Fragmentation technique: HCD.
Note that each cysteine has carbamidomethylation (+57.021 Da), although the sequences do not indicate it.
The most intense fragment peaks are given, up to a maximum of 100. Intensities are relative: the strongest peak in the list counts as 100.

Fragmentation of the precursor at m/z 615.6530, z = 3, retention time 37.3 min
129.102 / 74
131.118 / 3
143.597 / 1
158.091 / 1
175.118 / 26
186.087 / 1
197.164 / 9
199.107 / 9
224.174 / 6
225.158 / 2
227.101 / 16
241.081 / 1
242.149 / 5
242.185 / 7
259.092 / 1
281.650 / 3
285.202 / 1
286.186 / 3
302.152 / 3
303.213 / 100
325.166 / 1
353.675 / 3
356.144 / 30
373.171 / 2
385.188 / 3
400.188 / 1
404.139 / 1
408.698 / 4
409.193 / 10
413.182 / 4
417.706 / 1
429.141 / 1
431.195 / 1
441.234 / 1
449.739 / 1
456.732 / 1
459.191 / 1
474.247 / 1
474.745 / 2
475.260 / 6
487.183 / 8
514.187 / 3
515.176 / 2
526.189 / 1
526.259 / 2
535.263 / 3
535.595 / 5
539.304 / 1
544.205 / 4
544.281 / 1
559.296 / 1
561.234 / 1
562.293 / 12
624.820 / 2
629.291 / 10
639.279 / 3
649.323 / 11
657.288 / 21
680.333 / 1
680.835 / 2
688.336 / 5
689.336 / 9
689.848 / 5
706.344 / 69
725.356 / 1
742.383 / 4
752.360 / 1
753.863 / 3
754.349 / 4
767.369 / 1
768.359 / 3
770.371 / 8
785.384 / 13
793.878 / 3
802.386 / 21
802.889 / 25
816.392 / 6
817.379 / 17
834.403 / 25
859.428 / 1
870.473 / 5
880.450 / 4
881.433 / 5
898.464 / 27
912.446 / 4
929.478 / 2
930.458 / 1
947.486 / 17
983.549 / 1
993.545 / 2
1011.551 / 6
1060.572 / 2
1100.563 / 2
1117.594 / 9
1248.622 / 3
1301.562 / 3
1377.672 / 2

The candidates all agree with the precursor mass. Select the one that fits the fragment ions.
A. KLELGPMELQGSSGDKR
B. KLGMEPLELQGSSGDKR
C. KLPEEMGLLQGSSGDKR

Answer: C
Matched b and y fragment ions: 18 for A, 19 for B and 27 for C.

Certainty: 99%
Assignments:
143.60,y2-NH3++
158.09,y1-NH3
175.12,y1
186.09,internal-QG
199.11,internal-PE-CO
224.17,b2-H2O
225.16,b2-NH3
227.10,internal-PE
241.08,internal-EE-H2O
242.15,internal-LQ
242.19,b2
259.09,internal-EE
281.65,y5++
285.20,y2-H2O
286.19,y2-NH3
302.15,internal-MGL
303.21,y2
325.17,y6++
353.68,y7++
356.14,internal-PEE
408.70,y8-H2O++
409.19,y8-NH3++
417.71,y8++
431.20,internal-EMGL
449.74,b8++
474.25,y9++
475.26,y4
487.18,internal-PEEM
535.26,y15+++
535.60,y15+++ isotope
544.21,internal-PEEMG
544.28,y5-H2O
559.30,y11++
562.29,y5
624.82,y12++
649.32,y6
657.29,internal-PEEMGL
680.33,y13-H2O++
688.34,y7-H2O
689.34,y13++
706.34,y7
753.86,y14++
767.37,b7-H2O
768.36,b7-NH3
785.38,b7
793.88,y15-NH3++
802.39,y15++
802.89,y15++ isotope
816.39,y8-H2O
817.38,y8-NH3
834.40,y8
870.47,a8
880.45,b8-H2O
881.43,b8-NH3
898.46,b8
929.48,y9-H2O
930.46,y9-NH3
947.49,y9
983.55,a9
993.55,b9-H2O
1011.55,b9
1060.57,y10
1100.56,y11-NH3
1117.59,y11
1248.62,y12
1377.67,y13